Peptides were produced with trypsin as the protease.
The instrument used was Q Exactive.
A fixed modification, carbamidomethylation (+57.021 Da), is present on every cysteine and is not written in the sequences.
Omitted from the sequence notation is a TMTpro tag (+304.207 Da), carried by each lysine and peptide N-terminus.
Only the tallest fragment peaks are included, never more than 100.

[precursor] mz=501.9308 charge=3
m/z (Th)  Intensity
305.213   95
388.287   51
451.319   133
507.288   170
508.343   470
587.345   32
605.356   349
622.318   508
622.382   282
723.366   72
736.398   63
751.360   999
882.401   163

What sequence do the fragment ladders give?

The neutral mass of the precursor (m/z 501.9308, 3+) is 1502.771 Da.

y series, read from the C-terminus, starting from water plus a proton (19.018):
y1 451.319: +432.301 = K(+304.21)
y2 508.343: +57.024 = G
y3 622.382: +114.039 = N
Whole peptide (MH+) minus the last y ion: 881.40 = a gap that this step does not resolve

The b series goes from the N-terminus, and its starting value is a proton (1.007):
b2 507.288: +506.281 = a mass that would fit A + M, or D + S, after taking off the terminal +304.21
b3 622.318: +115.030 = D
b4 751.360: +129.042 = E
b5 882.401: +131.041 = M
Remaining mass between the last b ion and MH+ - H2O: 603.37 = a gap that this step does not resolve

Together the steps give {506.281}DEMNGK, with each open stretch written as its mass.

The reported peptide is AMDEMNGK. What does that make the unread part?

- (tmtpro)-AM: calculated 506.285, observed 506.281
Its calculated mass is 1502.772 Da, and the precursor gives 1502.771.

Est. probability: 0.99
Peaks accounted for: b4 (751.360) | b3 (622.318) | y2 (508.343) | y3-NH3 (605.356) | y3 (622.382) | b2 (507.288) | b5 (882.401) | y1 (451.319) | cleaved tag (305.213) | a4 (723.366) | y4-NH3 (736.398)